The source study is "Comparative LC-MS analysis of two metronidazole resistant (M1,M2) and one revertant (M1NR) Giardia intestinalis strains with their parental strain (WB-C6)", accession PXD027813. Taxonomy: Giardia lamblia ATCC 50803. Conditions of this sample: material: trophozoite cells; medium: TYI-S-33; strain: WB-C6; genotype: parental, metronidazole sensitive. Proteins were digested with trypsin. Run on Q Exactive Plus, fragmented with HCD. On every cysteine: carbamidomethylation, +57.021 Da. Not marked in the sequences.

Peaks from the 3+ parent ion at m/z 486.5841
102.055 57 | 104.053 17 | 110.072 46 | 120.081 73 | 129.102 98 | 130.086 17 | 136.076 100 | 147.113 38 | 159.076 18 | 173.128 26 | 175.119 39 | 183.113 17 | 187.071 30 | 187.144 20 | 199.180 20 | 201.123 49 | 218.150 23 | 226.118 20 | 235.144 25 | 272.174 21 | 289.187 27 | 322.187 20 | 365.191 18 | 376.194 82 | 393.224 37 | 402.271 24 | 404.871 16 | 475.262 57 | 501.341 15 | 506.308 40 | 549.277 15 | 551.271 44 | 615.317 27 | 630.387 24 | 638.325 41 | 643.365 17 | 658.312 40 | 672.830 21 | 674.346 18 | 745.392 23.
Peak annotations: 102.055 E immonium; 110.072 H immonium; 120.081 F immonium; 175.119 y1; 201.123 a2; 322.187 y2; 376.194 y3-NH3; 393.224 y3; 506.308 y4; 551.271 y9²⁺; 615.317 y10²⁺; 643.365 y5; 672.830 y11²⁺
Proposed sequence: LDKAEEEHLAFR (prob. 0.99)
Modified residues: none; Molecular formula: C64H100N18O21; Calculated monoisotopic mass: 1456.7310 Da; Precursor error: -0.4 ppm; Bonds covered: 8 of 11; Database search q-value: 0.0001; Taxon: Giardia intestinalis; Precursor neutral mass: 1456.730 Da